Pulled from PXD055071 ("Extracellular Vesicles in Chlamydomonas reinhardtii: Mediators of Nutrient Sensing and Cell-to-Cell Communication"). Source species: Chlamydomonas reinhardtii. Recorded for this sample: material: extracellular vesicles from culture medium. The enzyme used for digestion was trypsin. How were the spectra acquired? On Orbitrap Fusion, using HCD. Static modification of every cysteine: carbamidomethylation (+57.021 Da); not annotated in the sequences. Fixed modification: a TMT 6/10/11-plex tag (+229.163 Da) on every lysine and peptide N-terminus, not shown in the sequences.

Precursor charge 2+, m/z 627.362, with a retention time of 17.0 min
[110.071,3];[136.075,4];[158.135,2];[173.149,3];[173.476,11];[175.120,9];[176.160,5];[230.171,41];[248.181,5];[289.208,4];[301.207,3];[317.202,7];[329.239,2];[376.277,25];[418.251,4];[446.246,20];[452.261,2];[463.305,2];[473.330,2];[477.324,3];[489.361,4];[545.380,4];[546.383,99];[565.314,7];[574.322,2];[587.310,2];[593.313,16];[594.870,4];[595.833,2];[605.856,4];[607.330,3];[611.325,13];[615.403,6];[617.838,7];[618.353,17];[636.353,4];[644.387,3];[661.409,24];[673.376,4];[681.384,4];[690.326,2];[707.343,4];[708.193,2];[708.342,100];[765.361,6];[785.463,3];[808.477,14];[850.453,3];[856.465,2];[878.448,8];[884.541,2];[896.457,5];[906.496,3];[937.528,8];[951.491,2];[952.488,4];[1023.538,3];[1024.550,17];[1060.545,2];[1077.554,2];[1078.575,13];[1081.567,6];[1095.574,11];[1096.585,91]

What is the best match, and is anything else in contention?
SEFN[Deamidated]GLK (very strong)

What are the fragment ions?
* 708.342 = b4
* 546.383 = y3
* 230.171 = whole tag
* 376.277 = y1
* 661.409 = y4
* 446.246 = b2
* 618.353 = p-H2O++
* 593.313 = b3
* 808.477 = y5
* 937.528 = y6
* 878.448 = b6
* 565.314 = a3
* 317.202 = b1
* 765.361 = b5
* 418.251 = a2
* 289.208 = a1
* 489.361 = y2
* 850.453 = a6
* 644.387 = y4-NH3
* 690.326 = b4-H2O

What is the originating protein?
Uncharacterized protein (CHLRE_03g199950v5, A0A2K3DZH1), residues 68 to 74.